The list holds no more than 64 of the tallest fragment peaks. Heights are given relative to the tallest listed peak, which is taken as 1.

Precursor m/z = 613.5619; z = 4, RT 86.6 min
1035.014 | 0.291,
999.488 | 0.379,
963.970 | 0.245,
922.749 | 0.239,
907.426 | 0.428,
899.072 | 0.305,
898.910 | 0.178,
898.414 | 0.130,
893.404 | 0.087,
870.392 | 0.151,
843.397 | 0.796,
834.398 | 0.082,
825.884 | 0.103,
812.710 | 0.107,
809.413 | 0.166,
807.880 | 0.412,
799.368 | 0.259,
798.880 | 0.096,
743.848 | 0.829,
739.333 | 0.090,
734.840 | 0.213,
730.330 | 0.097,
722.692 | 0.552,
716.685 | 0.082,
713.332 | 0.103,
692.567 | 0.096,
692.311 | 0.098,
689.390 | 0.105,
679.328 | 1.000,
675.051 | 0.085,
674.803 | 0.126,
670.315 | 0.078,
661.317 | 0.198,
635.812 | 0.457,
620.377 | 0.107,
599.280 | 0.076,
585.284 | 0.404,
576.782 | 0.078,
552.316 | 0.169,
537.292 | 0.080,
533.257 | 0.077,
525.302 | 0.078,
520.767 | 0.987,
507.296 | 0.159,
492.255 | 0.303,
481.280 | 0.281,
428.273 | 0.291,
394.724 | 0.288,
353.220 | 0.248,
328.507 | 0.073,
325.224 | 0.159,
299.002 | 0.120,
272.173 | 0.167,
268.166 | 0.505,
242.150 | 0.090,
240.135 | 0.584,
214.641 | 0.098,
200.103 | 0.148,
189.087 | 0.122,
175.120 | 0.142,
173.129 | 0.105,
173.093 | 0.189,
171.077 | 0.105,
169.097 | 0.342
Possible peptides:
1) ATIPAALQAQESTEGPGTGQDRPR | very high
Calculated mass: 2450.2150 Da | Error: +1.4 ppm | Explained intensity: 78% | Backbone bonds with an ion: 17 of 23 | Source protein: Sterol 26-hydroxylase, mitochondrial (Cyp27a1, Q9DBG1) | Taxon: Mus musculus | Precursor neutral mass: 2450.218 Da | Residues the ladder does not order: A1-T2, P16-D21
Identified fragments:
1035.014 | 0.291 <y20++>,
999.488 | 0.379 <y19++>,
963.970 | 0.245 <y18++>,
922.749 | 0.239 <unassigned>,
907.426 | 0.428 <y17++>,
899.072 | 0.305 <unassigned>,
898.910 | 0.178 <y17-NH3++>,
898.414 | 0.130 <y17-H2O++>,
893.404 | 0.087 <unassigned>,
870.392 | 0.151 <unassigned>,
843.397 | 0.796 <y16++>,
834.398 | 0.082 <y16-H2O++>,
825.884 | 0.103 <unassigned>,
812.710 | 0.107 <unassigned>,
809.413 | 0.166 <unassigned>,
807.880 | 0.412 <y15++>,
799.368 | 0.259 <y15-NH3++>,
798.880 | 0.096 <y15-H2O++>,
743.848 | 0.829 <y14++>,
739.333 | 0.090 <unassigned>,
734.840 | 0.213 <y14-H2O++>,
730.330 | 0.097 <unassigned>,
722.692 | 0.552 <y21+++>,
716.685 | 0.082 <unassigned>,
713.332 | 0.103 <unassigned>,
692.567 | 0.096 <unassigned>,
692.311 | 0.098 <unassigned>,
689.390 | 0.105 <unassigned>,
679.328 | 1.000 <y13++>,
675.051 | 0.085 <unassigned>,
674.803 | 0.126 <unassigned>,
670.315 | 0.078 <unassigned>,
661.317 | 0.198 <unassigned>,
635.812 | 0.457 <y12++>,
620.377 | 0.107 <b7-H2O>,
599.280 | 0.076 <unassigned>,
585.284 | 0.404 <y11++>,
576.782 | 0.078 <unassigned>,
552.316 | 0.169 <PAALQA internal>,
537.292 | 0.080 <unassigned>,
533.257 | 0.077 <unassigned>,
525.302 | 0.078 <b6>,
520.767 | 0.987 <y10++>,
507.296 | 0.159 <b6-H2O>,
492.255 | 0.303 <y9++>,
481.280 | 0.281 <PAALQ internal>,
428.273 | 0.291 <y3>,
394.724 | 0.288 <unassigned>,
353.220 | 0.248 <IPAA internal>,
328.507 | 0.073 <y9+++>,
325.224 | 0.159 <unassigned>,
299.002 | 0.120 <unassigned>,
272.173 | 0.167 <y2>,
268.166 | 0.505 <b3-H2O>,
242.150 | 0.090 <LQ internal>,
240.135 | 0.584 <PAA internal>,
214.641 | 0.098 <y3++>,
200.103 | 0.148 <QA internal>,
189.087 | 0.122 <ST internal>,
175.120 | 0.142 <y1>,
173.129 | 0.105 <unassigned>,
173.093 | 0.189 <b2>,
171.077 | 0.105 <ST-H2O internal>,
169.097 | 0.342 <PA internal>

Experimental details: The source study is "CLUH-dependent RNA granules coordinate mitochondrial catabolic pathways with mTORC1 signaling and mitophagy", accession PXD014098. organism=Mus musculus. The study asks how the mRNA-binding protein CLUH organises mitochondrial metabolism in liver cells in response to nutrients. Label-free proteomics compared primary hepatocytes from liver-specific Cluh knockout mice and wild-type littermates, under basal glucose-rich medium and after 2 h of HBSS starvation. Sample details: material: primary hepatocytes; genotype: liver-specific Cluh knockout. The protease used was trypsin. Which instrument and fragmentation? Q Exactive and HCD.